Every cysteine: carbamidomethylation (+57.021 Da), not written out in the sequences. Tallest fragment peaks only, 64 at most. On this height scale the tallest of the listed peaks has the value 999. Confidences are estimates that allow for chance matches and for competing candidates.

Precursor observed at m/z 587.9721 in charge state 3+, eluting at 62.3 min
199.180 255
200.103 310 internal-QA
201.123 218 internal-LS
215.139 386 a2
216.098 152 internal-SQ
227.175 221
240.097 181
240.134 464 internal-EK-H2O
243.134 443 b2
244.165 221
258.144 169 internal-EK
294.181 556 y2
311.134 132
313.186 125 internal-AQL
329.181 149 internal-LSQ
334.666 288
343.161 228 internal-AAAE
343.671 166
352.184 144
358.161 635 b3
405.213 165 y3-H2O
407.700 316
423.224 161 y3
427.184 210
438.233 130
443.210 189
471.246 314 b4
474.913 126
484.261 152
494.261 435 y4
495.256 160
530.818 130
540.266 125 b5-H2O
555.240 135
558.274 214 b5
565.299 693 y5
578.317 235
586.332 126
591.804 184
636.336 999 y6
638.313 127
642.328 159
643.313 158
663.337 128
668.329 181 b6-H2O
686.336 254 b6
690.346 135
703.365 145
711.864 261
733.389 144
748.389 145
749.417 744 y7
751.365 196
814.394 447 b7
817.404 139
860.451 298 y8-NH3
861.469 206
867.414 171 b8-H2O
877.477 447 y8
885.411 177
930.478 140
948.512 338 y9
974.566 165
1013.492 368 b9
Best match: IEDLSQQAQLAAAEKF
Confidence: confident
Modifications: none; Formula: C77H124N20O27; Precursor error: -0.0 ppm; Protein: Nascent polypeptide-associated complex subunit alpha (NACA, Q13765); Location: 128-143; Taxon: Homo sapiens

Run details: The sample comes from Homo sapiens. The technique used to fragment the peptides was HCD.